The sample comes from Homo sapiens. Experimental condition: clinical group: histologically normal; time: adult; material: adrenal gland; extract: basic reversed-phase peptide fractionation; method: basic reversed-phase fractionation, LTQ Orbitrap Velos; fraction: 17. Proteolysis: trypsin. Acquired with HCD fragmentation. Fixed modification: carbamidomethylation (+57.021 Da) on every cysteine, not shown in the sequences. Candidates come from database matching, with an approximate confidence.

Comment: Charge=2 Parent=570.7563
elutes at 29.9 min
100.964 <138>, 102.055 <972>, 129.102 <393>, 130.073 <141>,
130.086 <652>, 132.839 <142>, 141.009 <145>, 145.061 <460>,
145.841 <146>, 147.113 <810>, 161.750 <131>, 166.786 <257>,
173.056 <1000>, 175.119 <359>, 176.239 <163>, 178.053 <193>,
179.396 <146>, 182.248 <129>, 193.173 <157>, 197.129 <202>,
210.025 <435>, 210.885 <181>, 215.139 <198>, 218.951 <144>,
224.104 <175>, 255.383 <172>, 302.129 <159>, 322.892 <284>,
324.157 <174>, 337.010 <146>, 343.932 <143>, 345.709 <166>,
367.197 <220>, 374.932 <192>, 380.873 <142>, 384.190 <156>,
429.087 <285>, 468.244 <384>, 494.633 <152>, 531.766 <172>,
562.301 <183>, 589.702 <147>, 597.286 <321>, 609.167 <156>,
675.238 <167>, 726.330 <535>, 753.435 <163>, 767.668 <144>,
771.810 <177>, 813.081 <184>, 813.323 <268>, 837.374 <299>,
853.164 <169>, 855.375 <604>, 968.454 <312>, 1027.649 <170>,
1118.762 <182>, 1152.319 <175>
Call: [+43.0058]-ELEEETGYK
ID confidence: 99%
Modifications: carbamylation on the N-terminus
Chemical formula: C48H73N11O21
Protein's organism: Homo sapiens
Observed mass: 1139.498 Da
Stretches of unproven order: G7-Y8
Interpreted peaks:
100.964 <138> "unassigned", 102.055 <972> "imm E", 129.102 <393> "y1-H2O", 130.073 <141> "unassigned",
130.086 <652> "y1-NH3", 132.839 <142> "unassigned", 141.009 <145> "unassigned", 145.061 <460> "a1",
145.841 <146> "unassigned", 147.113 <810> "y1", 161.750 <131> "unassigned", 166.786 <257> "unassigned",
173.056 <1000> "b1", 175.119 <359> "unassigned", 176.239 <163> "unassigned", 178.053 <193> "unassigned",
179.396 <146> "unassigned", 182.248 <129> "unassigned", 193.173 <157> "unassigned", 197.129 <202> "unassigned",
210.025 <435> "unassigned", 210.885 <181> "unassigned", 215.139 <198> "unassigned", 218.951 <144> "unassigned",
224.104 <175> "unassigned", 255.383 <172> "unassigned", 302.129 <159> "unassigned", 322.892 <284> "unassigned",
324.157 <174> "unassigned", 337.010 <146> "unassigned", 343.932 <143> "unassigned", 345.709 <166> "unassigned",
367.197 <220> "y3", 374.932 <192> "unassigned", 380.873 <142> "unassigned", 384.190 <156> "unassigned",
429.087 <285> "unassigned", 468.244 <384> "y4", 494.633 <152> "unassigned", 531.766 <172> "unassigned",
562.301 <183> "unassigned", 589.702 <147> "unassigned", 597.286 <321> "y5", 609.167 <156> "unassigned",
675.238 <167> "unassigned", 726.330 <535> "y6", 753.435 <163> "unassigned", 767.668 <144> "unassigned",
771.810 <177> "unassigned", 813.081 <184> "unassigned", 813.323 <268> "b7-H2O", 837.374 <299> "unassigned",
853.164 <169> "unassigned", 855.375 <604> "y7", 968.454 <312> "y8", 1027.649 <170> "unassigned",
1118.762 <182> "unassigned", 1152.319 <175> "unassigned"